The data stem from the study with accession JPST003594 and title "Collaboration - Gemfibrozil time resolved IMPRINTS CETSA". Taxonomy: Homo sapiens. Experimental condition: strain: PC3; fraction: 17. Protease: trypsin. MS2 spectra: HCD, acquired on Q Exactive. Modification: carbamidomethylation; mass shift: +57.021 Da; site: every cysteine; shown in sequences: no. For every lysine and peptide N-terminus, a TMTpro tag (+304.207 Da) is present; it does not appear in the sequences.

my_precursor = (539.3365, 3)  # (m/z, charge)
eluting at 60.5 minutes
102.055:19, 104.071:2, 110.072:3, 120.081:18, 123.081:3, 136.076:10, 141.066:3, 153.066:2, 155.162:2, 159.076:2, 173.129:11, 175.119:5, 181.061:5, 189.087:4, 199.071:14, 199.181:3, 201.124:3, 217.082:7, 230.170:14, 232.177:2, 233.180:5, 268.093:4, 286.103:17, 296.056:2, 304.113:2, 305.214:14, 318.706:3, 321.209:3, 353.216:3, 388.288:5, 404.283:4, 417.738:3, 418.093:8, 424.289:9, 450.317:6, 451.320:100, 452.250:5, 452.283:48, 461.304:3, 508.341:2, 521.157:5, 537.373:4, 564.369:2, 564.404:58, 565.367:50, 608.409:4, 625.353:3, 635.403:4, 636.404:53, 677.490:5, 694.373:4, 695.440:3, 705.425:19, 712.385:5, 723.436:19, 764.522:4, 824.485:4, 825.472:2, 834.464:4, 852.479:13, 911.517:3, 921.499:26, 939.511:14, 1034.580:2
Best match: FLASESLIK
ID confidence: 99%
Modified residues: only the fixed ones
Theoretical neutral mass: 1614.9842 Da
Precursor mass error: +2.2 ppm
Matched intensity: 81%
Cleavages seen: 8 of 8
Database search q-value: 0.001
From protein: Large ribosomal subunit protein uL1 (RPL10A, P62906)
Location: 110-118
Precursor neutral mass: 1614.988 Da
Specificity: one end was not made by the enzyme
Order not shown by the fragments: none
Matched peaks:
| m/z | ion |
|---|---|
| 102.06 | immonium E |
| 120.08 | immonium F |
| 141.07 | int. AS-H2O |
| 159.08 | int. AS |
| 173.13 | int. SL-CO |
| 189.09 | int. SE-CO |
| 199.07 | int. SE-H2O |
| 201.12 | int. SL |
| 217.08 | int. SE |
| 286.10 | int. SES-H2O |
| 304.11 | int. SES |
| 305.21 | intact tag |
| 424.29 | a1 |
| 451.32 | y1 |
| 452.28 | b1 |
| 537.37 | a2 |
| 564.40 | y2 |
| 565.37 | b2 |
| 608.41 | a3 |
| 636.40 | b3 |
| 677.49 | y3 |
| 695.44 | a4 |
| 705.43 | b4-H2O |
| 723.44 | b4 |
| 764.52 | y4 |
| 824.49 | a5 |
| 834.46 | b5-H2O |
| 852.48 | b5 |
| 911.52 | a6 |
| 921.50 | b6-H2O |
| 939.51 | b6 |
| 1034.58 | b7-H2O |